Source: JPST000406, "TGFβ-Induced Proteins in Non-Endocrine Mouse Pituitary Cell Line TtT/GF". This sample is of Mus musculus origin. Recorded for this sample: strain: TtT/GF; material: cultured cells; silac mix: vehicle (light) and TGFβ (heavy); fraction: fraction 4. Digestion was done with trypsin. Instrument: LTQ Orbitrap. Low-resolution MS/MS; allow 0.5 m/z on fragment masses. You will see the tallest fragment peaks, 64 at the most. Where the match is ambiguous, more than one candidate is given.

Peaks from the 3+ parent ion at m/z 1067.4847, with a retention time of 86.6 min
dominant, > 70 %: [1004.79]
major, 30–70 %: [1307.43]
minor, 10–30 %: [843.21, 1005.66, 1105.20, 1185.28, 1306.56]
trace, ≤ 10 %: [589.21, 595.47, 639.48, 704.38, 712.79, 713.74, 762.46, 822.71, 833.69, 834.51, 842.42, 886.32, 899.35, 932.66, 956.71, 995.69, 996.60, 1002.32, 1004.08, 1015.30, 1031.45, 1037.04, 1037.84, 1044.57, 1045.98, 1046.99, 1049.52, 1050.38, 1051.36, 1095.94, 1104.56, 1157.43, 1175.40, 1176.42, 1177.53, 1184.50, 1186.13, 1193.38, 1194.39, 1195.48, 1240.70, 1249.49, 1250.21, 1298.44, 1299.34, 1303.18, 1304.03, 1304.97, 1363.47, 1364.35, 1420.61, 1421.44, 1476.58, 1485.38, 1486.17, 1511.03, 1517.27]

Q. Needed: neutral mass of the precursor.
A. From (m/z − 1.00728) × 3 we get 3199.432 Da.

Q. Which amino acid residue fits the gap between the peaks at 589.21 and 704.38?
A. Gap 115.17: aspartate (D), residue mass 115.03.

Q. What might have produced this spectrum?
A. AC[+57.0215]EDIDEC[+57.0215]SLPNIC[+57.0215]VFGTC[+57.0215]HNLPGLFR[+6.0201], probability 0.99

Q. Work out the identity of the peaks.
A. b5 = 589.21; y5 = 595.47; b6 = 704.38; y13++ = 762.46; y14++ = 842.42; y17++ = 1004.79; y19++ = 1104.56; y20++ = 1184.50; b10 = 1193.38; b10 iso1 = 1194.39; y21++ = 1249.49; y22++ = 1306.56; y24++ = 1420.61; y25++ = 1485.38

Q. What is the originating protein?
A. Fibrillin-1 (Fbn1, Q61554), residues 1445 to 1471.

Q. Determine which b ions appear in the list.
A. b5, b6 and b10.